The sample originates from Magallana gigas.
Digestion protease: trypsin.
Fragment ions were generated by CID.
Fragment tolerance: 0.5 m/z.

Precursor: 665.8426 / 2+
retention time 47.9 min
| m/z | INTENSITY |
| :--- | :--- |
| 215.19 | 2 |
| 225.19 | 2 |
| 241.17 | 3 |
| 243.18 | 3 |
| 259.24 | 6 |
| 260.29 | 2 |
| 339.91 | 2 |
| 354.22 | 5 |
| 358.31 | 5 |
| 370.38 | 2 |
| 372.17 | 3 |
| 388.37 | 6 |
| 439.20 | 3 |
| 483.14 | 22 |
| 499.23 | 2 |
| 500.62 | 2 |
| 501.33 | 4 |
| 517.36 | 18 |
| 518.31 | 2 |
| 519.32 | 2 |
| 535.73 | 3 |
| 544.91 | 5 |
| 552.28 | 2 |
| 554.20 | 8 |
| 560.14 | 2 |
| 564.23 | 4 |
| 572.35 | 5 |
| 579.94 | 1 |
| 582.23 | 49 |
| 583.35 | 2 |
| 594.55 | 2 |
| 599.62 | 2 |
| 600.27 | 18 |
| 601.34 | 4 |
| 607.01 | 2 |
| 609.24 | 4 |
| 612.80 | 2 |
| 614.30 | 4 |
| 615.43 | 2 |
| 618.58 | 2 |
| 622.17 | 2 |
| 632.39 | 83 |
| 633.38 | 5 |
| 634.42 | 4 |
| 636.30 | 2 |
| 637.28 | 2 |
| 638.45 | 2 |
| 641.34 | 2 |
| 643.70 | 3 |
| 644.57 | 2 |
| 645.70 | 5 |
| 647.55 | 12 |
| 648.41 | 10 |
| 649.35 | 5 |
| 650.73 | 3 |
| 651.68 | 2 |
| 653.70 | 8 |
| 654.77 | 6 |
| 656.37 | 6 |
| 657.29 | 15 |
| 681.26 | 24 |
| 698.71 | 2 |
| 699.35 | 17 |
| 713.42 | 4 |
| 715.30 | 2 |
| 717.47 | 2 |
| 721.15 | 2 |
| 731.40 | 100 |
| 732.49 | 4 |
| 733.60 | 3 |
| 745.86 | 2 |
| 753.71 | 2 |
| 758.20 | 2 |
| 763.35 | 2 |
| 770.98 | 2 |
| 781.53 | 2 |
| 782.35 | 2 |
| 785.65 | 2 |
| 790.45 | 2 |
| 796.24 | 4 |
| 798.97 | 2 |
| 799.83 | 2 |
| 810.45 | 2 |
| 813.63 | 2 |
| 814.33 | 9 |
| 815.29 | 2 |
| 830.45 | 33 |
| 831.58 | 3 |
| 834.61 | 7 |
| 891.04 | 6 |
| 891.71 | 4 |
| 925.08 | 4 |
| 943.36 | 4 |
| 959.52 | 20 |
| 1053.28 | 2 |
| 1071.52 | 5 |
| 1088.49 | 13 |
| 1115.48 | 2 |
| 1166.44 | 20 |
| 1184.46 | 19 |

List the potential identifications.
  ELEEVVDEQIK, probability 99%

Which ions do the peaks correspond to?
388.37 [y3], 517.36 [y4], 632.39 [y5], 731.40 [y6], 830.45 [y7], 959.52 [y8], 1088.49 [y9], 372.17 [b3], 501.33 [b4], 600.27 [b5], 699.35 [b6], 814.33 [b7], 943.36 [b8], 1184.46 [b10], 614.30 [y5-H2O], 713.42 [y6-H2O], 225.19 [b2-H2O], 354.22 [b3-H2O], 483.14 [b4-H2O], 582.23 [b5-H2O], 681.26 [b6-H2O], 1166.44 [b10-H2O], 215.19 [a2], 518.31 [y4 iso1], 583.35 [b5-H2O iso1], 615.43 [y5-H2O iso1], 633.38 [y5 iso1], 732.49 [y6 iso1], 815.29 [b7 iso1], 831.58 [y7 iso1]